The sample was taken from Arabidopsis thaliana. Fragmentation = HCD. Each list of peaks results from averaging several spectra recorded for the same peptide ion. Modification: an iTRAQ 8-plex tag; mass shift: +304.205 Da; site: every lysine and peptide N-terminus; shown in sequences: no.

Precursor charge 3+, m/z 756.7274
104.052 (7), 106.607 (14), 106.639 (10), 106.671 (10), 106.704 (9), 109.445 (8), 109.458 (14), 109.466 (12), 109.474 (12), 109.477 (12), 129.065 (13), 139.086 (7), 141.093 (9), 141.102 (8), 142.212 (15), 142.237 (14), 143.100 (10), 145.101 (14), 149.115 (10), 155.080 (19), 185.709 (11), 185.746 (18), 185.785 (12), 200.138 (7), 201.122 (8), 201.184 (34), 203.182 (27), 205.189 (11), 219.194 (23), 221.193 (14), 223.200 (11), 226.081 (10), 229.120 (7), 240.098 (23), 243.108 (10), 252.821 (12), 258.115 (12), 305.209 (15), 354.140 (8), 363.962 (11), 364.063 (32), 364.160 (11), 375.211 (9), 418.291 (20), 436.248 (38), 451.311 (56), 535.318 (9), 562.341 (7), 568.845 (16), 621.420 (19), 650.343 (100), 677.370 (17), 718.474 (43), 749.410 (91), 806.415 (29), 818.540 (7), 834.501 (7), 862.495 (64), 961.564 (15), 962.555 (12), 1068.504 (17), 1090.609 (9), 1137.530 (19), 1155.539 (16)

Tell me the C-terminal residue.
Lysine, K.

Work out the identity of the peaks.
y1 at 451.311, b1 at 418.291, b3 at 562.341, b4 at 677.370, b5 at 806.415, b7 at 1068.504, b8 at 1155.539, b8-H2O at 1137.530, imm. M at 104.052, whole tag at 305.209

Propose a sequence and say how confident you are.
1. LSGDEFDSFMALAEK	near certain, 99%